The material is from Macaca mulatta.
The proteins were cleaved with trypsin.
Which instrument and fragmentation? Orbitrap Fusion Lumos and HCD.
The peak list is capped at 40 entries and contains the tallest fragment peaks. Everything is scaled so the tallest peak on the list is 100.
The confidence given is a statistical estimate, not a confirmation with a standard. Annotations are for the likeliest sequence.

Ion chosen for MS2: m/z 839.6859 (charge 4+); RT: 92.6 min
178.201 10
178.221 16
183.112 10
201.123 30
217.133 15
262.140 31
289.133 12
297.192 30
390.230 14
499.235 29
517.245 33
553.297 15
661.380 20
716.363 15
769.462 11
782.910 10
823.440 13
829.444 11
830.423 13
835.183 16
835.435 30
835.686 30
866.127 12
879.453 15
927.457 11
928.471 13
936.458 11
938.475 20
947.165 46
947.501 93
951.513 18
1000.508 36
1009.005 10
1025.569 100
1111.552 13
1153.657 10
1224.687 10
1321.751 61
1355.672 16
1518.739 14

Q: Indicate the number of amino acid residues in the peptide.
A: Peptide length = 28 residues.

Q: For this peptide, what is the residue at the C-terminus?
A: Lysine, symbol K.

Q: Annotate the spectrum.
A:
262.14	y2
390.23	y3
553.30	y4
716.36	y5
829.44	y6
1025.57	y8
1153.66	y9
1224.69	y10
1321.75	y11
661.38	y11++
951.51	y16++
947.17	y24+++
1000.51	y25+++
517.25	b4
936.46	b16++
499.24	b4-H2O
927.46	b16-H2O++
201.12	a2
835.18	parent-H2O++++
835.44	parent-NH3++++
289.13	int. KC(+57.02)
297.19	int. PAK
835.69	parent-NH3++++ isotope
947.50	y24+++ isotope

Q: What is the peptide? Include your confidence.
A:
- EVKC(+57.02)PFPLRPDN(+0.98)GFVNYPAKPVLYYKDK [90%]

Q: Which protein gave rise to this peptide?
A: Beta-2-glycoprotein 1 (EGK_08894, G7NJA8), residues 202 to 229.

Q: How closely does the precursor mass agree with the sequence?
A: We calculate m/z 839.6851, so the error is +1.0 ppm.

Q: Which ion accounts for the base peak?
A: m/z 1025.569, ion y8, the last 8 residues (PVLYYKDK), charge 1+.